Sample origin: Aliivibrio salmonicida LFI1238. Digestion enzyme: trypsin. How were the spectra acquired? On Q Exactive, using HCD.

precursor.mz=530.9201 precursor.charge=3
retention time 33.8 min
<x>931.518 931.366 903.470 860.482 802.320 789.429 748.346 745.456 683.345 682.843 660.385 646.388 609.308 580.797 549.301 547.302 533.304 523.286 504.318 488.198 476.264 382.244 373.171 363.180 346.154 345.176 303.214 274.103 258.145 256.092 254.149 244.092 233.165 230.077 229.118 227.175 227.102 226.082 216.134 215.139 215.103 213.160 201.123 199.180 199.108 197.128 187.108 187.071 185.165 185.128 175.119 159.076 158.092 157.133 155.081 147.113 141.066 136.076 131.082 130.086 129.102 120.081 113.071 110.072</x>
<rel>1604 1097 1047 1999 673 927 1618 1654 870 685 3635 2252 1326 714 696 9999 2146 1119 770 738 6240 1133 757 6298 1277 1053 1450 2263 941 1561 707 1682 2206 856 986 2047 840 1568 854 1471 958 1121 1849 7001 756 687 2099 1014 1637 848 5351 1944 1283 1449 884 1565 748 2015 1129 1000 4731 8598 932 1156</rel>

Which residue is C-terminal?
Arginine (R).

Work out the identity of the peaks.
* 131.082 = a2
* 141.066 = b2-18
* 158.092 = y1-17
* 159.076 = b2
* 175.119 = y1
* 256.092 = b3-18
* 274.103 = b3
* 345.176 = a4
* 346.154 = y3-17
* 363.180 = y3
* 373.171 = b4
* 476.264 = y4
* 488.198 = b5
* 547.302 = y5
* 660.385 = y6
* 789.429 = y7
* 802.320 = b8
* 903.470 = y8
* 931.366 = b9

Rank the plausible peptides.
ASDVDAENELALGMR
Chance of being right: 99%

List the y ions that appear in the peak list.
y1, y3, y4, y5, y6, y7 and y8.

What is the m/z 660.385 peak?
m/z 660.385: y6, the last 6 residues (LALGMR), charge 1+.